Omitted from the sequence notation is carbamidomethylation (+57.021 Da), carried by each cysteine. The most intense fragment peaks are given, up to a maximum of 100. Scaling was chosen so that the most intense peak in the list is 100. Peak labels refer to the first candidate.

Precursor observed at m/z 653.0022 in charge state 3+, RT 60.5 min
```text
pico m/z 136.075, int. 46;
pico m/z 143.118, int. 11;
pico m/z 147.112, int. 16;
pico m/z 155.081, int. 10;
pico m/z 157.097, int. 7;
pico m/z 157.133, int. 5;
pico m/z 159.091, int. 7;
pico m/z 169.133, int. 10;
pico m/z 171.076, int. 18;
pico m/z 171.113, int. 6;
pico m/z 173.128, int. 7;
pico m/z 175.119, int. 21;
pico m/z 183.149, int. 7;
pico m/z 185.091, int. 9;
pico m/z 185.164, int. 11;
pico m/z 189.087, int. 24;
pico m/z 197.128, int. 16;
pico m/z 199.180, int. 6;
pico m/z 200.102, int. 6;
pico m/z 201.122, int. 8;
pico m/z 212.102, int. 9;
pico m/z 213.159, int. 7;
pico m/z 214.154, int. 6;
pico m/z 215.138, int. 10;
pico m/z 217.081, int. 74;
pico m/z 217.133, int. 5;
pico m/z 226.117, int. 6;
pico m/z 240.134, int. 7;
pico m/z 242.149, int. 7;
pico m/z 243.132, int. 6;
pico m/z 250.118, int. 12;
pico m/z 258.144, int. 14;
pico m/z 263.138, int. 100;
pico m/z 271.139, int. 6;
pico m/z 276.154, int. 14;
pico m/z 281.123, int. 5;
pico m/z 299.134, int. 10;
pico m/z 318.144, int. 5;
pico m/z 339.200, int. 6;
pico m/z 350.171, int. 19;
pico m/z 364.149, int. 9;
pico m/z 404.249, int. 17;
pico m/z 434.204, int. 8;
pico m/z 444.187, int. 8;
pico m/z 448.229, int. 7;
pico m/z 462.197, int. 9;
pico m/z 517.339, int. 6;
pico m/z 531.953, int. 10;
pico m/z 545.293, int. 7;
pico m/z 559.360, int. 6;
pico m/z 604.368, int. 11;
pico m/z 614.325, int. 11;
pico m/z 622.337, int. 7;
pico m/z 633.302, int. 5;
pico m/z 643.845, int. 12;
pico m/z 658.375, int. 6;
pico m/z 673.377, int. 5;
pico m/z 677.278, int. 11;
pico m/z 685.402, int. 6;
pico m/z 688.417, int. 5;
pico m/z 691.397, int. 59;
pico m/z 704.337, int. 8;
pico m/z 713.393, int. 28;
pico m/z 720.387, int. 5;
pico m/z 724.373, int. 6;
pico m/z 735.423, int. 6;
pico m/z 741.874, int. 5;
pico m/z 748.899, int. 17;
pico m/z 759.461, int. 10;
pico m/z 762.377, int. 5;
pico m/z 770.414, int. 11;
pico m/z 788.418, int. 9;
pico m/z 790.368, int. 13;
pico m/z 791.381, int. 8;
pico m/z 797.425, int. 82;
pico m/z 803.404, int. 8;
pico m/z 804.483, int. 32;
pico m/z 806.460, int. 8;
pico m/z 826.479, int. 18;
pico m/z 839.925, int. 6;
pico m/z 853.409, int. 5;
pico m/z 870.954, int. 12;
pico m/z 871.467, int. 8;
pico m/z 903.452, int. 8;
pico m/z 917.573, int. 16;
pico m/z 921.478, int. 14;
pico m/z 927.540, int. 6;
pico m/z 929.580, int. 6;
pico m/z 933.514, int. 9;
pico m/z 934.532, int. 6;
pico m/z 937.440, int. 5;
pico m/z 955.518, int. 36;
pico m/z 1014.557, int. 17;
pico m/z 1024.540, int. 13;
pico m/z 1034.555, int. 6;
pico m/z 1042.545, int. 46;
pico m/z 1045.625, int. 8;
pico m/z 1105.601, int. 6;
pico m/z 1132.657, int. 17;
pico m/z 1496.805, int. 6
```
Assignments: y(1) +K 147.112; y(2) +E 276.154; y(3) +K 404.249; y(4) +I 517.339; y(5) +S 604.368; y(6) +S 691.397; y(7) +I 804.483; y(8) +L 917.573; y(9) +Q 1045.625; y(10) +S 1132.657; y(13)++ +GSY 720.387; y(14) +G 1496.805; y(14)++ 748.899; y(15)++ +P 797.425; y(15)+++ 531.953; y(16)++ +F 870.954; b(2) +TD 217.081; b(3) +F 364.149; y(2)-H2O 258.144; y(6)-H2O 673.377; y(15)-H2O++ 788.418; a(2) 189.087; internal-PGG 212.102; internal-PGGS 299.134; internal-PGGSY 462.197; imm(Y) 136.075
Best candidate: TDFPGGSYSQLISSIKEK
Match probability: 0.99
Modifications: none | Molecular formula: C87H137N21O30 | Bonds covered: 14 of 17 | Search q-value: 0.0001 | Measured neutral mass: 1955.985 Da | Residues whose order the peaks leave open: T1-D2, G6-Y8
Another precursor seems to contribute: RDQTIVLESPF, charge 2, m/z 652.85; its peaks: y(2) 263.138; y(3) 350.171; b(5) 614.325; b(6) 713.393; b(7) 826.479; b(8) 955.518; b(9) 1042.545

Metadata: The sample analysed here came from Moorella thermoacetica ATCC 39073. Sample details: strain: ATCC 39073; material: spores; treatment: sporulation at 55 °C; medium: meat liver agar; extract: total spore protein extract. The proteins underwent trypsin digestion. The measurements used Exactive Plus as the mass spectrometer and HCD for fragmentation.